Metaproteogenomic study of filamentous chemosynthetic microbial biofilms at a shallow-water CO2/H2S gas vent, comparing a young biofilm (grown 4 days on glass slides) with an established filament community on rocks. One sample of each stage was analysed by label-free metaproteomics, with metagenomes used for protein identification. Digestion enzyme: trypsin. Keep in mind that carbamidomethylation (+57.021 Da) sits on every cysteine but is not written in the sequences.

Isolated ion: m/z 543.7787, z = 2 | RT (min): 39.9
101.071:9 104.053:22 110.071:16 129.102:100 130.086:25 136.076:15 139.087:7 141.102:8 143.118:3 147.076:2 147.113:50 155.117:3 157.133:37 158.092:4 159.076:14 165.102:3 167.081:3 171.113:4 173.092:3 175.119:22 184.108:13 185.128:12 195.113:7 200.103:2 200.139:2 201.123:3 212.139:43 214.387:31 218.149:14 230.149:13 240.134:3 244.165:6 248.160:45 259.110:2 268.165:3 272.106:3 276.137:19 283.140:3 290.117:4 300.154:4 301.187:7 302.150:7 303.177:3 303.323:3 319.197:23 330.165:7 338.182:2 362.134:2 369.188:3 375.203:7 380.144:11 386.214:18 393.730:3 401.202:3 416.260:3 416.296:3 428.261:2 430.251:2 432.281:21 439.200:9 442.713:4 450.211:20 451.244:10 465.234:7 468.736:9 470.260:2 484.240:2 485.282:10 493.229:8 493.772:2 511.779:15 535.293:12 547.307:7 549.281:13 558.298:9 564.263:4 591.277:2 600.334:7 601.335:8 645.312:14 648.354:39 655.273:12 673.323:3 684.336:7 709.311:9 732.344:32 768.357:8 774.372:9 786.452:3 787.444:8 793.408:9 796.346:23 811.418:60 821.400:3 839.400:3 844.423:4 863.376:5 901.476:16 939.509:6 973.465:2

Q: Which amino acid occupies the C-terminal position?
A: K, lysine.

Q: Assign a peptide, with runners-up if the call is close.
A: M[Oxidation]KYTDIATK
Posterior probability: 0.99

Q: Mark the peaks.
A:
104.053	imm. M
129.102	y1-H2O
130.086	y1-NH3
136.076	imm. Y
147.113	y1
212.139	b2-CH4SO
230.149	y2-H2O
248.160	y2
259.110	b2-NH3
276.137	b2
300.154	internal DIA
301.187	y3-H2O
319.197	y3
330.165	internal TDI
362.134	internal YTD-H2O
375.203	b3-CH4SO
380.144	internal YTD
401.202	internal TDIA
432.281	y4
439.200	b3
470.260	y8^2+
493.229	internal YTDI
511.779	parent-CH4SO^2+
547.307	y5
591.277	b5-CH4SO
648.354	y6
655.273	b5
768.357	b6
793.408	y7-H2O
811.418	y7
839.400	b7
939.509	y8

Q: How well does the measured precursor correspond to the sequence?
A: Error in ppm: +0.1 (calculated m/z 543.7786).

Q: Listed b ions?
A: b2, b3, b5, b6 and b7.

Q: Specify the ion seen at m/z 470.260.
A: At m/z 470.260 the ion is y8^2+, which denotes the last 8 residues (KYTDIATK), charge 2+.